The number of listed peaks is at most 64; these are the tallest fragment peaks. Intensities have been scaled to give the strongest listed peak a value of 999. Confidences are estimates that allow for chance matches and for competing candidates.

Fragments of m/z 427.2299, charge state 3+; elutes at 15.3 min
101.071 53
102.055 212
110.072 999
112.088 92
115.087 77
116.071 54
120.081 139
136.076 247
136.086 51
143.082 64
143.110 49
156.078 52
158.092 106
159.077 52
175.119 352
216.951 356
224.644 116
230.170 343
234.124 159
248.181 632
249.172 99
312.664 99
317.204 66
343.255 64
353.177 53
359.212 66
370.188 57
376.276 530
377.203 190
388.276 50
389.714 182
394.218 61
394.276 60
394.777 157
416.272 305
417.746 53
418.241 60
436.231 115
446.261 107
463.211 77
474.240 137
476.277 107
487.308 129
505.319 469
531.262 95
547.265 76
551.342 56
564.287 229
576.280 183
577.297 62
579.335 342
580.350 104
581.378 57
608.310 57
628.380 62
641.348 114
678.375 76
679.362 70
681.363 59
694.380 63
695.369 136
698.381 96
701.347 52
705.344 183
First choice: [TMT6plex]-SVYHQNFR (confidence 99%)
Modifications: a TMT 6/10/11-plex tag on the N-terminus
Mass error: +0.5 ppm
Taxon: Rattus norvegicus
Measured neutral mass: 1278.668 Da
Order not shown by the fragments: N6-F7
Fragment matches: Q immonium at 101.071; H immonium at 110.072; R-17 immonium at 112.088; F immonium at 120.081; Y immonium at 136.076; y1-17 at 158.092; y1 at 175.119; cleaved tag at 230.170; b1 at 317.204; a2 at 388.276; b2 at 416.272; y3 at 436.231; y4-17 at 547.265; a3 at 551.342; y4 at 564.287; b3 at 579.335; b4-18 at 698.381; y5 at 701.347

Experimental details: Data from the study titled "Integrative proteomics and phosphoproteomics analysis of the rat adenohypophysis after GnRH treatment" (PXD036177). The sample comes from Rattus norvegicus. The sample: material: adenohypophysis; multiplexed conditions: negative control and GnRH (gonadorelin) treated. The protease here was trypsin. Note that the data were acquired on Q Exactive HF with HCD fragmentation.